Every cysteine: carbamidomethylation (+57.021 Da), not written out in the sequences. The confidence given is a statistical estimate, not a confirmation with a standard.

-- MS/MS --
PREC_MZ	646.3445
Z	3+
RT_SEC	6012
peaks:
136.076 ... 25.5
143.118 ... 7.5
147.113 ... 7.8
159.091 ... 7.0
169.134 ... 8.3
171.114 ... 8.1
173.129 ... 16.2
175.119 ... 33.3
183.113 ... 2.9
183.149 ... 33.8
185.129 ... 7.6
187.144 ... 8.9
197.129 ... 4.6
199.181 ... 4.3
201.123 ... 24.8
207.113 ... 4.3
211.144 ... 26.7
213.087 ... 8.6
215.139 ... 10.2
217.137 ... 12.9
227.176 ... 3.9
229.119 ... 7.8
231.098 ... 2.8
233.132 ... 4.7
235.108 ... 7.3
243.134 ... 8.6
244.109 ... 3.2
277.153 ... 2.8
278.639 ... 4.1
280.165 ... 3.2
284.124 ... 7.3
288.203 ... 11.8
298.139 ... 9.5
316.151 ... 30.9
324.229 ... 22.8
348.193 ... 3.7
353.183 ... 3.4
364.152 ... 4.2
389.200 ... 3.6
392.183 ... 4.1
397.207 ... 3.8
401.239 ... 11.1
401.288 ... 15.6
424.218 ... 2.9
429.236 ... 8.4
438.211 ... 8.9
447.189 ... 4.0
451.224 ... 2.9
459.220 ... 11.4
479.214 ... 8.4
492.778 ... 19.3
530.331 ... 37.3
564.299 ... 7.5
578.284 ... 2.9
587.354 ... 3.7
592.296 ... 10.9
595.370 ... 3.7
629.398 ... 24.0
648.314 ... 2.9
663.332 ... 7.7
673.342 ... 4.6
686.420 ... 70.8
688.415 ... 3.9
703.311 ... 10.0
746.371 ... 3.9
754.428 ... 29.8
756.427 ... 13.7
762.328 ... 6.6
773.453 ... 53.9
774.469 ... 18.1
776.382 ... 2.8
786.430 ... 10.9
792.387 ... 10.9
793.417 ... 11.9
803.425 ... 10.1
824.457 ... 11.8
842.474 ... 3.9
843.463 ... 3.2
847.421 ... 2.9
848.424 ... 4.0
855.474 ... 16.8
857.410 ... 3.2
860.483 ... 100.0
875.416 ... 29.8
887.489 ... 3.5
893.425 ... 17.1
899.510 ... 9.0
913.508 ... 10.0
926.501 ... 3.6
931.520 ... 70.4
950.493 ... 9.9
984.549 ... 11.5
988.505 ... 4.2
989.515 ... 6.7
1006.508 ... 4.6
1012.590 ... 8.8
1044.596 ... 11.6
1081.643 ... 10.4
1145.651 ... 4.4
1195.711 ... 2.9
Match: LSDLYAETLASSGVELIR, probability 99%
PTMs: none
Calculated mass: 1936.0153 Da
Intensity explained: 63%
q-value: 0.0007
Order not fixed by the main ion series: L1-S2
Peak assignments: 175.12 -> y1; 288.20 -> y2; 401.29 -> y3; 530.33 -> y4; 629.40 -> y5; 686.42 -> y6; 773.45 -> y7; 860.48 -> y8; 931.52 -> y9; 1044.60 -> y10; 1145.65 -> y11; 201.12 -> b2; 316.15 -> b3; 429.24 -> b4; 592.30 -> b5; 663.33 -> b6; 893.43 -> b8; 1006.51 -> b9; 756.43 -> y7-NH3; 842.47 -> y8-H2O; 843.46 -> y8-NH3; 913.51 -> y9-H2O; 183.11 -> b2-H2O; 298.14 -> b3-H2O; 875.42 -> b8-H2O; 988.51 -> b9-H2O; 173.13 -> a2; 401.24 -> a4; 564.30 -> a5; 185.13 -> internal LA; 187.14 -> internal TL-CO; 197.13 -> internal TL-H2O; 199.18 -> internal LI-CO; 207.11 -> internal YA-CO; 213.09 -> internal ET-H2O; 215.14 -> internal TL; 227.18 -> internal LI; 229.12 -> internal DL; 231.10 -> internal ET; 235.11 -> internal YA; 243.13 -> internal EL; 277.15 -> internal LY; 348.19 -> internal LYA; 364.15 -> internal YAE; 392.18 -> internal DLY; 479.21 -> internal SDLY; 136.08 -> immonium Y
Another precursor seems to contribute: GGSIHLDLPVFDTVLEAR, charge 3, m/z 647.01; its peaks: 587.35 -> y5; 793.42 -> b8; 803.43 -> y7; 950.49 -> y8

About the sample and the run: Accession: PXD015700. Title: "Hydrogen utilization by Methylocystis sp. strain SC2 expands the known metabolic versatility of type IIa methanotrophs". The biological source of the sample is Methylocystis hydrogenophila. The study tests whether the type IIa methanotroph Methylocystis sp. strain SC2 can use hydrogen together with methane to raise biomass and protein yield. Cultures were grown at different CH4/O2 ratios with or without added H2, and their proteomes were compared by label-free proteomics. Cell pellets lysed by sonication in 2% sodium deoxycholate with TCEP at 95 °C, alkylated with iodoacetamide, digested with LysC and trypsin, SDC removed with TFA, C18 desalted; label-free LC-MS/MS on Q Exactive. Sample details: strain: SC2; material: cells. The protease used was trypsin. These spectra were measured on Q Exactive.